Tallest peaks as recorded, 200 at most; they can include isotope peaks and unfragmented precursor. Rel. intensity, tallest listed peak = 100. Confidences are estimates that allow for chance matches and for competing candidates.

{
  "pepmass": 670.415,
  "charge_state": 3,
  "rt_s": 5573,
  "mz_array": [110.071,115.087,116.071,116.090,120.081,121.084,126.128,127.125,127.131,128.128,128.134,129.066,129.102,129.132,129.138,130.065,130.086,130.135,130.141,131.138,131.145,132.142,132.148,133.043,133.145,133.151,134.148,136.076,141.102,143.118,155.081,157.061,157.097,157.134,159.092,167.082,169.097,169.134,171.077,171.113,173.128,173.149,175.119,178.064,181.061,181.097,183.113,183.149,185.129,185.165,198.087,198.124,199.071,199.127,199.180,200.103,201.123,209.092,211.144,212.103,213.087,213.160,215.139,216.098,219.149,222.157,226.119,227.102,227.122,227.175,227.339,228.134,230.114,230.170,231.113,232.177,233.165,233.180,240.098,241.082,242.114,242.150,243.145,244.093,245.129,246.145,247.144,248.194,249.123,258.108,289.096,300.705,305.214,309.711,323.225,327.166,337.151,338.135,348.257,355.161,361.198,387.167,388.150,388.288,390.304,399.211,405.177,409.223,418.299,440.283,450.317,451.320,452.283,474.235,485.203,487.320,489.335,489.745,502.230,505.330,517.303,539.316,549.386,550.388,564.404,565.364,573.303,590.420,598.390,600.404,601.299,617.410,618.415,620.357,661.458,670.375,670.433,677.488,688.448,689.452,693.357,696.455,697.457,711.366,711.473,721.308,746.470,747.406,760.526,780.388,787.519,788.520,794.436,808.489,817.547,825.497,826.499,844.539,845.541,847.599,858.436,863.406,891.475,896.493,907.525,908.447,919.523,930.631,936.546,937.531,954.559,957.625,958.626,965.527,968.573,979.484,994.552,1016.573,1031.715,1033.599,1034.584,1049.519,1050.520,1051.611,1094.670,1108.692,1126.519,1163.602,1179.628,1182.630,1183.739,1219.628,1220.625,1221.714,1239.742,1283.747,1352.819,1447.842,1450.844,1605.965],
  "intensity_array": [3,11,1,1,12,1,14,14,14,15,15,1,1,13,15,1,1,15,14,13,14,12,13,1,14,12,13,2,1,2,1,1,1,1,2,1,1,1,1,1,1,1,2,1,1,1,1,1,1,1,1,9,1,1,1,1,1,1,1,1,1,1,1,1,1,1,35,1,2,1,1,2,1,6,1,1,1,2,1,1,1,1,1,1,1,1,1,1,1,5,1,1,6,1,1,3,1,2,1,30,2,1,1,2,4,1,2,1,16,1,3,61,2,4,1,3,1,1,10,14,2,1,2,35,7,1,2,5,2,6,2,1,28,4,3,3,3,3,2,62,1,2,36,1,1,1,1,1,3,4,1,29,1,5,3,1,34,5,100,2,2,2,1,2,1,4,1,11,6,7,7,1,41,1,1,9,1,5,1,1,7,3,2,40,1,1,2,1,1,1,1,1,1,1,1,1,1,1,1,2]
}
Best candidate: (tmtpro)-ISIAVGLPQEFVK(tmtpro) - firm
PTMs: a TMTpro tag on the N-terminus and a TMTpro tag on K13; Share of listed intensity explained: 83%; Cleavages seen: 12 of 12; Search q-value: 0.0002
Fragment matches: y(1) = 451.320; y(2) = 550.388; y(3) = 697.457; y(4) = 826.499; y(5) = 954.559; y(6) = 1051.611; y(8) = 1221.714; b(1) = 418.299; b(2) = 505.330; b(3) = 618.415; b(4) = 689.452; b(5) = 788.520; b(6) = 845.541; b(7) = 958.626; b(9) = 1183.739; y(4)-H2O = 808.489; y(5)-H2O = 936.546; y(5)-NH3 = 937.531; y(6)-H2O = 1033.599; y(6)-NH3 = 1034.584; y(6)-H2O²⁺ = 517.303; b(2)-H2O = 487.320; b(3)-H2O = 600.404; a(1) = 390.304; a(3) = 590.420; a(4) = 661.458; a(5) = 760.526; a(6) = 817.547; a(7) = 930.631; int VG-CO = 129.102; int AV-CO = 143.118; int VG = 157.097; int IA-CO = 157.134; int AV = 171.113; int SI-CO = 173.128; int SI-H2O = 183.113; int LP-CO = 183.149; int IA = 185.129; int PQ-CO = 198.124; int SI = 201.123; int LP = 211.144; int FV-CO = 219.149; int PQ = 226.119; int AVG = 228.134; int QE-CO = 230.114; int QE-H2O = 240.098; int FV = 247.144; int QE = 258.108; int PQE-H2O = 337.151; int PQE = 355.161; int QEF-H2O = 387.167; int QEF = 405.177; int PQEF = 502.230; int PQEFV = 601.299; Imm-F = 120.081; intact tag = 305.214; reporter ion = 126.128; reporter ion = 127.125; reporter ion = 127.131; reporter ion = 128.128; reporter ion = 128.134; reporter ion = 129.132; reporter ion = 129.138; reporter ion = 130.135; reporter ion = 130.141; reporter ion = 131.138; reporter ion = 131.145; reporter ion = 132.142; reporter ion = 132.148; reporter ion = 133.145; reporter ion = 133.151; reporter ion = 134.148; Imm-F+i = 121.084; int PQ-CO+i = 199.127; int PQ+i = 227.122

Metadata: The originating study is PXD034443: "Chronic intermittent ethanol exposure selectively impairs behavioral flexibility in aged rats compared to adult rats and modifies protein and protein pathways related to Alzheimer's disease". The sample was prepared from Rattus norvegicus. Experimental condition: material: hippocampus; time: young adult (8 weeks old at start); tmt mix: ethanol gavage and water gavage rats; fraction: 16. Protease used: trypsin. Instrument for these spectra: Q Exactive HF.